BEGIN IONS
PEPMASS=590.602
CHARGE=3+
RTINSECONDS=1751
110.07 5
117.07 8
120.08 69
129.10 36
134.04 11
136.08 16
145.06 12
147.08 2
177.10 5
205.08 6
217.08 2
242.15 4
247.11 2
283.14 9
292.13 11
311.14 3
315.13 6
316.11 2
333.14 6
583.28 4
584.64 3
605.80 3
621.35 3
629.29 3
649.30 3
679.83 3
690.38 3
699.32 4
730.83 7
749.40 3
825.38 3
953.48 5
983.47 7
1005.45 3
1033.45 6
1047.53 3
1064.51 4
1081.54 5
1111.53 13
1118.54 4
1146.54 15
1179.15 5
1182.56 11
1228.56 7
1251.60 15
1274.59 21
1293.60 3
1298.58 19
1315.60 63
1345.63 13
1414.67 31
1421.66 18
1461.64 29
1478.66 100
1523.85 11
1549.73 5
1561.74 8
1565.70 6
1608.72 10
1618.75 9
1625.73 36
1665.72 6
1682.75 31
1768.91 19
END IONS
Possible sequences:
* SGFYSM[+15.9949]QKQNHLQAD (99%)
Elemental formula: C75H112N22O26S; Intensity explained: 71%; Cleavages seen: 12 of 14; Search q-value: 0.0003; From protein: Cysteine-rich motor neuron 1 protein (CRIM1, A0A3Q1NA87); Taxon: Bos taurus; Residues the ladder does not order: Q9-N10, H11-L12
Fragment assignments: y12 1478.66, Imm-F 120.08, y11 1315.60, y13 1625.73, y14 1682.75, y12-CH4SO 1414.67, y12-NH3 1461.64, y11-NH3 1298.58, Imm-Y 136.08, y11-CH4SO 1251.60, b2 145.06, b3 292.13, y1 134.04, y13-NH3 1608.72, y14-CH4SO 1618.75, y5-H2O^2 283.14, y13-CH4SO 1561.74, a2 117.07, y10 1228.56, y12-H2O^2 730.83, y3-H2O 315.13, y2 205.08, y14-NH3 1665.72, y3 333.14, b13 1565.70, y8 953.48, y9 1081.54, Imm-H 110.07, y5 583.28, int(LQ) 242.15, y9-NH3 1064.51, y11-H2O^2 649.30, y7 825.38, int(FY) 311.14, y3-NH3 316.11

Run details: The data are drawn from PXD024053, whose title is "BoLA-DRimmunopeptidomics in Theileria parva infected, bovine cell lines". Biological source: Bos taurus. No protease was added before measurement.